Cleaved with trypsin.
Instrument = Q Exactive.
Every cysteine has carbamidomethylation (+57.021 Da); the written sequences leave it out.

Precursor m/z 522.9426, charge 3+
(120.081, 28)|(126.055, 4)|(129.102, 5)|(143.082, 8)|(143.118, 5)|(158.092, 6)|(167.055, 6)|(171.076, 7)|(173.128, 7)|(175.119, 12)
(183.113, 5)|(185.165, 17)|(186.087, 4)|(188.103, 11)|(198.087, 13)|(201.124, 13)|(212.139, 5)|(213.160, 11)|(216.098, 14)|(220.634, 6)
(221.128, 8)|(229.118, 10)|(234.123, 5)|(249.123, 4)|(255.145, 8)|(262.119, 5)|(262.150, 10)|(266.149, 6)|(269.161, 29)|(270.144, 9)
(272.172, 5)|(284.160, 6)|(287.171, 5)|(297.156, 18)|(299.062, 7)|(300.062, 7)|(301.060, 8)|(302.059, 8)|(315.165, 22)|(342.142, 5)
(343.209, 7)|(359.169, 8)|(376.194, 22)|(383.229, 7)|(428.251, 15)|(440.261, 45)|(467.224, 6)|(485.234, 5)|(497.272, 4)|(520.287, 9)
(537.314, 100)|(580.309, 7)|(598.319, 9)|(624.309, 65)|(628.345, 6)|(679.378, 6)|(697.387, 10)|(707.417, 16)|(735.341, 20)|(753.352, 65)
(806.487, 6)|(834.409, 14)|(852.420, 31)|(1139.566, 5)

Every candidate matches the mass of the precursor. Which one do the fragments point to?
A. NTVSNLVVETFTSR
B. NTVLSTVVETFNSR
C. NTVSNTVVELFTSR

NTVLSTVVETFNSR, option B.

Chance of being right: 99%
Annotated peaks:
| m/z | ion |
|---|---|
| 624.31 | y5 |
| 753.35 | y6 |
| 852.42 | y7 |
| 120.08 | immonium F |
| 376.19 | y3 |
| 315.17 | b3 |
| 735.34 | y6-18 |
| 297.16 | b3-18 |
| 185.17 | int(VL-28) |
| 428.25 | b4 |
| 216.10 | b2 |
| 834.41 | y7-18 |
| 198.09 | b2-18 |
| 201.12 | int(TV) |
| 175.12 | y1 |
| 213.16 | int(VL) |
| 188.10 | a2 |
| 262.15 | y2 |
| 229.12 | int(VE) |
| 697.39 | b7-18 |
| 598.32 | b6-18 |
| 359.17 | y3-17 |
| 221.13 | int(TF-28) |
| 173.13 | int(TV-28) |
| 158.09 | y1-17 |
| 183.11 | int(TV-18) |
| 287.17 | a3 |
| 234.12 | int(FN-28) |
| 262.12 | int(FN) |
| 1139.57 | y10 |
| 249.12 | int(TF) |
| 497.27 | b5-18 |